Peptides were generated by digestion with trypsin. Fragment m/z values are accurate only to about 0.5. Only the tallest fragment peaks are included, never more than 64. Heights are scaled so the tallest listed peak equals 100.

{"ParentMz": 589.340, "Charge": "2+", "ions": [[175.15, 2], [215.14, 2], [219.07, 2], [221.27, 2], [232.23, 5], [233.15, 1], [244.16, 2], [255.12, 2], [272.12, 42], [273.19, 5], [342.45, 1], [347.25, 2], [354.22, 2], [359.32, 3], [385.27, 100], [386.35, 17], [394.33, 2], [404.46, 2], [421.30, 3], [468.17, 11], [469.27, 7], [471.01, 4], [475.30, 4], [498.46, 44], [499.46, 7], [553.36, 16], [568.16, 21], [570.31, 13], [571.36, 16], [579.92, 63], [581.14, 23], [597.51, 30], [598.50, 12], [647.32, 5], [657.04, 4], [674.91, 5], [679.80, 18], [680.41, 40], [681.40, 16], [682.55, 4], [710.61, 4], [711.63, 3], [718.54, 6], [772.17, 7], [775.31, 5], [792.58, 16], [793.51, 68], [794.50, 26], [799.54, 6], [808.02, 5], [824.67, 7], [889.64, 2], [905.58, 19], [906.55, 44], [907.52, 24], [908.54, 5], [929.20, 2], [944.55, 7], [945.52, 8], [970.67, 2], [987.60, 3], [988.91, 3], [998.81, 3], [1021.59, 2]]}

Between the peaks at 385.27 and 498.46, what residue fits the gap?
The step is 113.19; leucine or isoleucine (L/I) has residue mass 113.08 and matches it.

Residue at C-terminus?
Residue: arginine (R).

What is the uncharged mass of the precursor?
The neutral mass is 1176.665 Da, from (m/z − 1.00728) × 2.

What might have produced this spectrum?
{"[Carbamyl]-FYNLVLLPR": 0.90}

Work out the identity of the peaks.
[(175.15, "y1+"), (272.12, "y2+"), (385.27, "y3+"), (498.46, "y4+"), (597.51, "y5+"), (710.61, "y6+"), (824.67, "y7+"), (987.60, "y8+"), (354.22, "b2+"), (468.17, "b3+"), (680.41, "b5+"), (793.51, "b6+"), (906.55, "b7+"), (775.31, "b6-H2O+"), (553.36, "a4+"), (579.92, "prec-H2O++"), (386.35, "y3+ 13C"), (499.46, "y4+ 13C"), (598.50, "y5+ 13C"), (681.40, "b5+ 13C"), (794.50, "b6+ 13C"), (907.52, "b7+ 13C")]